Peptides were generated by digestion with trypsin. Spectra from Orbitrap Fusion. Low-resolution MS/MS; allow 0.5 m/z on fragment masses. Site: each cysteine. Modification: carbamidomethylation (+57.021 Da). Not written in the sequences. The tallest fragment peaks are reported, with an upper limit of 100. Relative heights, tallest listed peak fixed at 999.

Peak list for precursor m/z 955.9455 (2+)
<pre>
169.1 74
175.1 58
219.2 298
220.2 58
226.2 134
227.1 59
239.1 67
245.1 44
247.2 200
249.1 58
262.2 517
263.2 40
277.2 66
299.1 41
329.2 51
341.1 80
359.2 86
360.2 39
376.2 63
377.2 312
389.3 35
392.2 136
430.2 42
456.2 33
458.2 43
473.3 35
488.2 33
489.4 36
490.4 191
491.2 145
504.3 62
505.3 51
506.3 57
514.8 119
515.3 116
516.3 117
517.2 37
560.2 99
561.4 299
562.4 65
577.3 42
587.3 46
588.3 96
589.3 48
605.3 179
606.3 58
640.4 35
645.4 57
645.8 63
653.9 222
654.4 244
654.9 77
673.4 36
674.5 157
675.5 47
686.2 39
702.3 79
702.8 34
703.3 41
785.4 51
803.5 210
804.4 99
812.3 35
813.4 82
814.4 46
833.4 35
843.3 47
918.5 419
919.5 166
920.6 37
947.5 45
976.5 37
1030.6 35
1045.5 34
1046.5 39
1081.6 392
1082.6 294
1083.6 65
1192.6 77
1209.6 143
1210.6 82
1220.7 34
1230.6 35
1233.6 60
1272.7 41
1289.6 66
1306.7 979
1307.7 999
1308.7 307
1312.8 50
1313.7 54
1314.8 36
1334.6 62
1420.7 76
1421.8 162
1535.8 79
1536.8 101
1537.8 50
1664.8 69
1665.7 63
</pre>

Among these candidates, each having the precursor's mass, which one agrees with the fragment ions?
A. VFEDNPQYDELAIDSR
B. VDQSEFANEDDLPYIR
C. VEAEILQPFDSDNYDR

A, which is VFEDNPQYDELAIDSR. Counting the matched b and y ions gives 21 for A, 2 for B and 2 for C.

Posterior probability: 99%
Assigned peaks:
  175.1 y1
  262.2 y2
  377.2 y3
  490.4 y4
  561.4 y5
  674.5 y6
  803.5 y7
  918.5 y8
  1081.6 y9
  1209.6 y10
  1306.7 y11
  653.9 y11++
  1420.7 y12
  1535.8 y13
  1664.8 y14
  247.2 b2
  376.2 b3
  491.2 b4
  605.3 b5
  702.3 b6
  1421.8 b12
  785.4 y7-H2O
  1192.6 y10-NH3
  1289.6 y11-NH3
  587.3 b5-H2O
  588.3 b5-NH3
  812.3 b7-H2O
  813.4 b7-NH3
  976.5 b8-NH3
  219.2 a2
  577.3 a5
  359.2 y3-H2O or b3-NH3
  562.4 y5 M+1
  589.3 b5-NH3 M+1
  606.3 b5 M+1
  675.5 y6 M+1
  804.4 y7 M+1
  814.4 b7-NH3 M+1
  919.5 y8 M+1
  1082.6 y9 M+1
  1210.6 y10 M+1
  1307.7 y11 M+1
  1665.7 y14 M+1